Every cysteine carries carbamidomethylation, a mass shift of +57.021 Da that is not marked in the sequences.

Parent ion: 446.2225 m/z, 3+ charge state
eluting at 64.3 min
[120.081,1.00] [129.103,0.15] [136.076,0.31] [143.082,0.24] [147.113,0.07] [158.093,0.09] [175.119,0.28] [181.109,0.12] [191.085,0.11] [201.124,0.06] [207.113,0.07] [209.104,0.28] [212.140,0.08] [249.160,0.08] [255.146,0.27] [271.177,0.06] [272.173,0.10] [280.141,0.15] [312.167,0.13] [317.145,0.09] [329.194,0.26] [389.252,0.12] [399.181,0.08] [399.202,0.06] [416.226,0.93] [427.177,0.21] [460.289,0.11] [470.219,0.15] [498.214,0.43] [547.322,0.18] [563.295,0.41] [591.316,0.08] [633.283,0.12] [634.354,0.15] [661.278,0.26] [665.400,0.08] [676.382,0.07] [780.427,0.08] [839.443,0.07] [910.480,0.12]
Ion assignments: 120.08 is imm(F) | 416.23 is y4 | 498.21 is b5 | 563.30 is y5 | 136.08 is imm(Y) | 209.10 is internal AH | 175.12 is y1 | 255.15 is y2-NH3 | 329.19 is y3 | 661.28 is b6 | 427.18 is b4 | 280.14 is internal AHA | 470.22 is a5 | 312.17 is y3-NH3 | 633.28 is a6 | 910.48 is y8 | 181.11 is internal AH-CO | 191.09 is a2 | 272.17 is y2 | 158.09 is y1-NH3 | 399.18 is a4 | 676.38 is y6 | 839.44 is y7 | 399.20 is y4-NH3
Top hit: SMAHAYLFSGPR (very strong, 99%)
Formula: C60H89N17O16S
Precursor error: +4.7 ppm
Intensity explained: 78%
Backbone bonds with an ion: 8 of 11
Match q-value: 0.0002
Protein match: DNA polymerase III subunit gamma/tau (dnaX, D5RCU7)
Organism: Fusobacterium nucleatum
Neutral mass: 1335.646 Da
Likely interfering peptide: KYGIELSSATIR, charge 3, m/z 446.59; its peaks: 389.25 is y3 | 460.29 is y4 | 547.32 is y5 | 591.32 is b5 | 634.35 is y6

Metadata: The specimen is from Fusobacterium nucleatum subsp. nucleatum ATCC 23726. Conditions of this sample: strain: ATCC 23726; material: cells; genome: NZ_CP028109.1. The peptides result from digestion with trypsin. Spectra were acquired by HCD fragmentation; the instrument was Orbitrap Fusion.